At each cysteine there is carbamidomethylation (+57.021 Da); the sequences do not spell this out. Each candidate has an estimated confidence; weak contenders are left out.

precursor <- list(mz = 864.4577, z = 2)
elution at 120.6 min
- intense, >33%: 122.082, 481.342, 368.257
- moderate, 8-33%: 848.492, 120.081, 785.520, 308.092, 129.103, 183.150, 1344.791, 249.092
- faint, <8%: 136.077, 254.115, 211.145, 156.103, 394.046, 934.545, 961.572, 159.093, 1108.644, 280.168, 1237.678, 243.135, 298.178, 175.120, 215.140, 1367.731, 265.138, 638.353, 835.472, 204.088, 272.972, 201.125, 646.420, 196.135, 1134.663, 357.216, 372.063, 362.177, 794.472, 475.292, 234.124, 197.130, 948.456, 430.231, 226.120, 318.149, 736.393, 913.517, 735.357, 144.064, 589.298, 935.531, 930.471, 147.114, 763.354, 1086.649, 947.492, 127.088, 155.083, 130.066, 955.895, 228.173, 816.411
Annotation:
  120.081 imm. F
  129.103 y1-H2O
  136.077 imm. Y
  147.114 y1
  249.092 b2
  298.178 b3-CH4SO
  362.177 b3
  475.292 y4
  638.353 y5
  848.492 y7
  961.572 y8
  1108.644 y9
  1237.678 y10
Candidate: M(+15.99)TLEEFLPIYSQIK
How sure: very likely
Formula: C80H126N16O24S; Precursor error: +9.1 ppm; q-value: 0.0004; Measured neutral mass: 1726.901 Da; Stretches of unproven order: M1-T2, P8-I9, S11-I13

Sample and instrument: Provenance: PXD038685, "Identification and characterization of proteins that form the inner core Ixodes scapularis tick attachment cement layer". The study's record names Ixodes scapularis and Oryctolagus cuniculus. Experimental condition: extract: urea protein extract, trypsin digest. Enzyme: trypsin. Spectra from Q Exactive HF.